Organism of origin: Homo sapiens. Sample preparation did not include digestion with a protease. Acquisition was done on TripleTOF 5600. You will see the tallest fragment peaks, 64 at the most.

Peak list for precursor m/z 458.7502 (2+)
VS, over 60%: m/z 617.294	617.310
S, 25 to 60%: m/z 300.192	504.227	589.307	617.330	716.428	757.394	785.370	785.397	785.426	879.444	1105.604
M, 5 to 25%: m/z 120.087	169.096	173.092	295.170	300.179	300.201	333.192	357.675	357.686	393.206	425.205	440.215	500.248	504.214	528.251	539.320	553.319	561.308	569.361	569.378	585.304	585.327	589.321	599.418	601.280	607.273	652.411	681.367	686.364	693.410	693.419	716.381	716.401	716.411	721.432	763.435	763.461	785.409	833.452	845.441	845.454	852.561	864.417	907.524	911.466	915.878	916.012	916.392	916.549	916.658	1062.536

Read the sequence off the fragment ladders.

Neutral mass 915.486 Da (precursor m/z 458.7502, 2+).

y series | from C-terminus | start H2O + H+ (19.018):
y? 300.192: +281.174 = unidentified residues
y? 569.378: +269.186 = a gap that could be L/I + R
y? 716.411: +147.033 = M(+15.99)
y? 845.454: +129.043 = E
Final y -> MH+: 71.04 = A

b ladder, read from the N-terminal end, beginning with a proton (1.007):
b? 504.227: +503.220 = unidentified residues
b? 617.310: +113.083 = L/I
b? 785.397: +168.087 = a gap that could be A + P
From the last b ion up to MH+ less water: 113.09 = L/I

Joining the ladders at b 504.227 and y 569.378: 156.10 = R

That gives AEM[Oxidation]RL[168.087]L; these steps do not settle the rest. L is written for L/I.

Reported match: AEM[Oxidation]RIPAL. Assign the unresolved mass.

- PA: calculated 168.090, observed 168.087
The peptide's calculated mass is 915.485 Da.

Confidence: secure, 99%
Peak identities: a2 173.092, y3 300.192, b6 2+ 357.686, b7 2+ 393.206, b4 504.227, y5 569.378, b5 617.310, y6-CH4SO 652.411, y6 716.411, b7 785.397, y7 845.454